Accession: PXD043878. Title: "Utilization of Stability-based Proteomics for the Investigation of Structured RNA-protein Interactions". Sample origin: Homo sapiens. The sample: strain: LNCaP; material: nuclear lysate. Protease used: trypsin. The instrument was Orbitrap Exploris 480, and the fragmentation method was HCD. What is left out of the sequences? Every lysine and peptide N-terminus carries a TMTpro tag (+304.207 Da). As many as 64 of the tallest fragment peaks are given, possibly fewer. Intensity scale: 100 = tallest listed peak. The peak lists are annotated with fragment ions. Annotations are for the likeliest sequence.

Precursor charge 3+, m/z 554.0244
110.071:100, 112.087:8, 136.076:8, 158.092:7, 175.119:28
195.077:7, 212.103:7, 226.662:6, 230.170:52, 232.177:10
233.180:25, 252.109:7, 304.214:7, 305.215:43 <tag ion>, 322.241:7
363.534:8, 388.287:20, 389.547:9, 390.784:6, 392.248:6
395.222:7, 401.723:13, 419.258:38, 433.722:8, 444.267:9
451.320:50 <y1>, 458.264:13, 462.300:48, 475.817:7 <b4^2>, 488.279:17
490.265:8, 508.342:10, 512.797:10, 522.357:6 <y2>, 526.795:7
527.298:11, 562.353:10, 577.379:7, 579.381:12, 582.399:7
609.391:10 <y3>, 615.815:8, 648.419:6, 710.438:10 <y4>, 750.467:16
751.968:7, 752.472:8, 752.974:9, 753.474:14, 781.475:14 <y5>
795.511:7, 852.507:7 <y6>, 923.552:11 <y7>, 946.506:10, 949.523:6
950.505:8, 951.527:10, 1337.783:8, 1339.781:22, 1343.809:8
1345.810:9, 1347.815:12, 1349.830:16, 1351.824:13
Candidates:
  KAAATSAK (prob. 0.90)
Modifications: only the fixed ones
Elemental formula: C55[13C]21H133N13[15N]6O20
Calculated mass: 1659.0501 Da
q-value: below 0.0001
Protein: Nucleolin (NCL, P19338)
Taxon: Homo sapiens
Precursor neutral mass: 1659.051 Da
Order not shown by the fragments: none